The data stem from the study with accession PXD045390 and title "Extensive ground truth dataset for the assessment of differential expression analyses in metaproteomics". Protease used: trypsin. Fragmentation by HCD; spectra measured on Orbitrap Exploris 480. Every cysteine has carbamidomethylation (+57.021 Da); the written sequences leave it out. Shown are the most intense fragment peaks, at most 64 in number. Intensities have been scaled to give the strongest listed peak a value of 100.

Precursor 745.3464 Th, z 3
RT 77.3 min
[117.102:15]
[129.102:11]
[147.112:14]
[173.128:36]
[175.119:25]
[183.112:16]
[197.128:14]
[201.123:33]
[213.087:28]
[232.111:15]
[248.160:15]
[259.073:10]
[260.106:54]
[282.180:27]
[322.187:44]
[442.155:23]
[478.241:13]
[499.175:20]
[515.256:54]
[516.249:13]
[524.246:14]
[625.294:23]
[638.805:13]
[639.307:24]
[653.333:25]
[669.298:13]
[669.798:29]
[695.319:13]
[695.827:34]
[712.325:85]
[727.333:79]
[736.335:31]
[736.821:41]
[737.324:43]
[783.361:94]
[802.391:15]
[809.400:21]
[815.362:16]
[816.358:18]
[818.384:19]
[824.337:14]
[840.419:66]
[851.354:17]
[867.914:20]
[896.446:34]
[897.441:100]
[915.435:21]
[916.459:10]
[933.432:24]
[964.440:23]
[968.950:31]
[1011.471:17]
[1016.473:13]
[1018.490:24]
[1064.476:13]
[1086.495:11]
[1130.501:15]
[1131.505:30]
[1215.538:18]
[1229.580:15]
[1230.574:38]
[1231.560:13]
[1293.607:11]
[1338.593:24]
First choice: RGEATPDLGPDNDLASTSDFR
Probability correct: 99%
Modifications: none
Chemical formula: C92H144N28O37
Monoisotopic mass: 2233.0247 Da
Matched intensity: 43%
Bonds covered: 12 of 20
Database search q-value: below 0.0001
Measured neutral mass: 2233.017 Da
Fragment matches:
175.119 → y1
322.187 → y2
524.246 → y4
625.294 → y5
712.325 → y6
783.361 → y7
896.446 → y8
1011.471 → y9
669.298 → y12²⁺
515.256 → b5
727.333 → b7
840.419 → b8
897.441 → b9
1338.593 → b13
669.798 → b13²⁺
213.087 → internal PD
442.155 → internal PDND